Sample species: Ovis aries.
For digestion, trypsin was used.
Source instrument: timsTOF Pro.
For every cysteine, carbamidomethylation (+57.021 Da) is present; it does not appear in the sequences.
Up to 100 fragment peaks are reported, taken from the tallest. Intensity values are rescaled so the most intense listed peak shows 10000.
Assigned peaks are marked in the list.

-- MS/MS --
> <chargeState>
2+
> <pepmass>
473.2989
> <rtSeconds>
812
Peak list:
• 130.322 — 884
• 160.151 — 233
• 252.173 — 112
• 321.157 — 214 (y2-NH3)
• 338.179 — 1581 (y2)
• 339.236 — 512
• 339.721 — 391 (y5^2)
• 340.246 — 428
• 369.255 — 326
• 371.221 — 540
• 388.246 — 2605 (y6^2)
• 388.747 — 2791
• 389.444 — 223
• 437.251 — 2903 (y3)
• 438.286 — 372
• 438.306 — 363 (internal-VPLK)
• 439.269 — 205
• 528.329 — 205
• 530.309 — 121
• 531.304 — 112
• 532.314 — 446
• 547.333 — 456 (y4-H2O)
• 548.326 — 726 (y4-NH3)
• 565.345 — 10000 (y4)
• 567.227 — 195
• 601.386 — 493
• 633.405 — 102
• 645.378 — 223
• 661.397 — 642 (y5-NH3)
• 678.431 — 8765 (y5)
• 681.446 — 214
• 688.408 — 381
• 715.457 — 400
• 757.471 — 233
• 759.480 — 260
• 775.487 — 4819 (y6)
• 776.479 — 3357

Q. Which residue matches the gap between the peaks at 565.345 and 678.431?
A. A residue mass of 113.084, that of leucine or isoleucine (L/I), matches the observed gap of 113.086.

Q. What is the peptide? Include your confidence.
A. AVPLKVYR (99%)